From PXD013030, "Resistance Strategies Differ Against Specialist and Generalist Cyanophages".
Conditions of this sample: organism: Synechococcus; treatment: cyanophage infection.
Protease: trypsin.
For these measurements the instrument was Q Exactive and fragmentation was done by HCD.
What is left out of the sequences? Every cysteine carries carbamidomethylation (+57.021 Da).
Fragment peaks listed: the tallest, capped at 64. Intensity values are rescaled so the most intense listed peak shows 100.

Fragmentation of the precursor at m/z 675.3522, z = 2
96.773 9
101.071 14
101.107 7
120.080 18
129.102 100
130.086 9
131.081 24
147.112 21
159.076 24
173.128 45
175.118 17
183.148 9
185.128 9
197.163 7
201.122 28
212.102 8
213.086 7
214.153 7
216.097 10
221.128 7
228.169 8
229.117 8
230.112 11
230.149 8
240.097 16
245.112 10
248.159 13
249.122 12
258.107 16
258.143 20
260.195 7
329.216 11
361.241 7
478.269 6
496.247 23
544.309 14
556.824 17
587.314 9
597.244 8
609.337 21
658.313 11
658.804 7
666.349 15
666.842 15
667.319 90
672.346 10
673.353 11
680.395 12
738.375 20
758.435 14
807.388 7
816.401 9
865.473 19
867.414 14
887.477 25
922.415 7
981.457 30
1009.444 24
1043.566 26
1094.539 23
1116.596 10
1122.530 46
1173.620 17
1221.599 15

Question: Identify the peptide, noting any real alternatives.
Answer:
  KVLSDESEAMLK, probability 99%

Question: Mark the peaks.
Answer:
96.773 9 unassigned
101.071 14 unassigned
101.107 7 a1
120.080 18 unassigned
129.102 100 y1-H2O
130.086 9 y1-NH3
131.081 24 unassigned
147.112 21 y1
159.076 24 unassigned
173.128 45 unassigned
175.118 17 unassigned
183.148 9 unassigned
185.128 9 unassigned
197.163 7 unassigned
201.122 28 unassigned
212.102 8 unassigned
213.086 7 unassigned
214.153 7 unassigned
216.097 10 unassigned
221.128 7 unassigned
228.169 8 b2
229.117 8 unassigned
230.112 11 unassigned
230.149 8 unassigned
240.097 16 unassigned
245.112 10 unassigned
248.159 13 unassigned
249.122 12 unassigned
258.107 16 unassigned
258.143 20 unassigned
260.195 7 y2
329.216 11 unassigned
361.241 7 unassigned
478.269 6 unassigned
496.247 23 unassigned
544.309 14 unassigned
556.824 17 unassigned
587.314 9 unassigned
597.244 8 unassigned
609.337 21 unassigned
658.313 11 unassigned
658.804 7 unassigned
666.349 15 prec-H2O(2+)
666.842 15 prec-NH3(2+)
667.319 90 unassigned
672.346 10 b6
673.353 11 unassigned
680.395 12 unassigned
738.375 20 unassigned
758.435 14 unassigned
807.388 7 y7
816.401 9 unassigned
865.473 19 unassigned
867.414 14 unassigned
887.477 25 unassigned
922.415 7 y8
981.457 30 unassigned
1009.444 24 y9
1043.566 26 unassigned
1094.539 23 unassigned
1116.596 10 unassigned
1122.530 46 y10
1173.620 17 unassigned
1221.599 15 y11